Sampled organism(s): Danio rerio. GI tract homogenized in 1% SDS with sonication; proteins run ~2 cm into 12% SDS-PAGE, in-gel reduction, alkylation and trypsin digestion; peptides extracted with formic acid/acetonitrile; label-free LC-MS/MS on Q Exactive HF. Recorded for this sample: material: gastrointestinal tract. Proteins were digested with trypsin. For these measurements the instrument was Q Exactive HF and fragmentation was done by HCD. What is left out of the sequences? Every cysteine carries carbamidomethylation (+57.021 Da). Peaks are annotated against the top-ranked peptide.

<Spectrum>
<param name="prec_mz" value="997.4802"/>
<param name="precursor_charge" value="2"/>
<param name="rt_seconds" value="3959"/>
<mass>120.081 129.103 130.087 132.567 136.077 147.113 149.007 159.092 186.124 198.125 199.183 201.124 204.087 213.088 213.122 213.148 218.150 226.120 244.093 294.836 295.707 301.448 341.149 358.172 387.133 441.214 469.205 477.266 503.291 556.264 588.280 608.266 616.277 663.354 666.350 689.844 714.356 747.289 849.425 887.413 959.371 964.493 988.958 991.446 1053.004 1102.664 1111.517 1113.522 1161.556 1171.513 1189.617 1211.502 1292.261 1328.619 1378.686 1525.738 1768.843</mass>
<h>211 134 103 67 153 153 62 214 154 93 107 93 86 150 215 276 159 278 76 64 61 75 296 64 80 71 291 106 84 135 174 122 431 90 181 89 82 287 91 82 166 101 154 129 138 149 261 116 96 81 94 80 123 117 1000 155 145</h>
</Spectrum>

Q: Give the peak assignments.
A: F immonium = 120.081, y1-H2O = 129.103, y1-NH3 = 130.087, Y immonium = 136.077, y1 = 147.113, a2 = 198.125, y2-NH3 = 201.124, y2 = 218.150, b2 = 226.120, int(QD) = 244.093, b3 = 341.149, a4 = 441.214, b4 = 469.205, y5 = 503.291, a5 = 588.280, b5 = 616.277, y6 = 666.350, y13(2+) = 689.844, y9 = 964.493, precursor-NH3(2+) = 988.958, b12 = 1328.619, y13 = 1378.686, y14 = 1525.738, y16 = 1768.843

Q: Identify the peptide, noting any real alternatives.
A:
  PQDQFPTSENAIYDAVAK 99%

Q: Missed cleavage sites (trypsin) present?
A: The peptide contains none.

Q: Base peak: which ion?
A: Peak m/z 1378.686 -> y13: the last 13 residues (PTSENAIYDAVAK), charge 1+.

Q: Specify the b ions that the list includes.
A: b2, b3, b4, b5 and b12.

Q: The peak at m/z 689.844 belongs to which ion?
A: The identity of the m/z 689.844 peak is y13(2+): the last 13 residues (PTSENAIYDAVAK), charge 2+.